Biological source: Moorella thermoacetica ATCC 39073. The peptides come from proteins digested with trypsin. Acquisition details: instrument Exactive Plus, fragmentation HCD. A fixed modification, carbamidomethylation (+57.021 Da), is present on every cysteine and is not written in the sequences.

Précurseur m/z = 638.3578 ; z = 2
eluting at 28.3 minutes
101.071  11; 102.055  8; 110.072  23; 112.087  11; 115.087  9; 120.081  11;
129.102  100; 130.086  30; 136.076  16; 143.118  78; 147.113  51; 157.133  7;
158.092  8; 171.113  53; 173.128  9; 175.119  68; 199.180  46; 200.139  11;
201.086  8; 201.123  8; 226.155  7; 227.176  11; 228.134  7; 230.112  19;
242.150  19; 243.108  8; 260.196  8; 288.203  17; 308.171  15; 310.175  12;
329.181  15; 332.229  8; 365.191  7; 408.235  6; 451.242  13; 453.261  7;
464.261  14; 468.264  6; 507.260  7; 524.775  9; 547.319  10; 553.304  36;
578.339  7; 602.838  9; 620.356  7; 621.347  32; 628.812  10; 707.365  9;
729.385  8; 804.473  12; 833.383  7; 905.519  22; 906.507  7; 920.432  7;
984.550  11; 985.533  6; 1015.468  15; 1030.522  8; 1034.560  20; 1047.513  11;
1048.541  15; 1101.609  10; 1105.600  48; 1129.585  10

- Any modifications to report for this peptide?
  None.

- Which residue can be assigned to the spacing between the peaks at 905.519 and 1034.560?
  Subtraction gives 129.041, which matches the residue mass of glutamate (E) (129.043).

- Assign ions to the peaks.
  147.113 y1, 547.319 y5, 804.473 y7, 905.519 y8, 453.261 y8²⁺, 1034.560 y9, 1105.600 y10, 553.304 y10²⁺, 602.838 y11²⁺, 171.113 b2, 242.150 b3, 729.385 b7, 365.191 b7²⁺, 1030.522 b10, 1129.585 b11, 129.102 y1-H2O, 130.086 y1-NH3, 507.260 b10-NH3²⁺, 143.118 a2, 1101.609 a11, 102.055 E immonium, 112.087 R-NH3 immonium, 120.081 F immonium

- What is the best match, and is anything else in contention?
  AVAETTRPFGVK
Est. probability: 0.99

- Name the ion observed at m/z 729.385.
  The annotation at m/z 729.385 is b7, which stands for the first 7 residues (AVAETTR), charge 1+.

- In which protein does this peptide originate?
  Sulfide dehydrogenase (Flavoprotein) subunit SudB (Moth_1518, Q2RIB2), residues 195 to 206 (other genes whose proteins hold it: 2).